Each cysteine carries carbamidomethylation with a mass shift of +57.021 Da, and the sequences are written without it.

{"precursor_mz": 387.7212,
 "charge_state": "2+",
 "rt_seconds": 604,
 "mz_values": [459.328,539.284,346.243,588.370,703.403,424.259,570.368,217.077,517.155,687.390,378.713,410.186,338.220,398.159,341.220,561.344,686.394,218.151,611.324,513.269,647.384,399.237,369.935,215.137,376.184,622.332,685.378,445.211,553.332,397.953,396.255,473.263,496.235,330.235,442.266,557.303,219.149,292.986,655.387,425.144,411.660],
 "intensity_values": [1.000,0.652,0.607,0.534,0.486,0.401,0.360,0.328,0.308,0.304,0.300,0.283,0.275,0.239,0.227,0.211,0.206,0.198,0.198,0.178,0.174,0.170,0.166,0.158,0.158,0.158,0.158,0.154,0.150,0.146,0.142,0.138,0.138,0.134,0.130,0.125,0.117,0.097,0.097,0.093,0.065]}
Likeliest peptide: ADELKAK [good]
Precursor error: -0.6 ppm
Intensity explained: 45%
Order taken from the database: A6-K7
Explained peaks:
- y2, 218.15
- y3, 346.24
- parent-H2O 2+, 378.71
- internal ELKA, 442.27
- y4, 459.33
- b5-H2O, 539.28
- b5, 557.30
- y5-H2O, 570.37
- y5, 588.37
- y6-H2O, 685.38
- y6, 703.40

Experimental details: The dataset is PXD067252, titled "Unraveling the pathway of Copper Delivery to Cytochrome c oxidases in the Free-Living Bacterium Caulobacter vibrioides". The sample analysed here came from Caulobacter vibrioides NA1000. Sample conditions: strain: NA1000; material: whole cells. The digestion used trypsin. Instrument of acquisition: timsTOF Pro.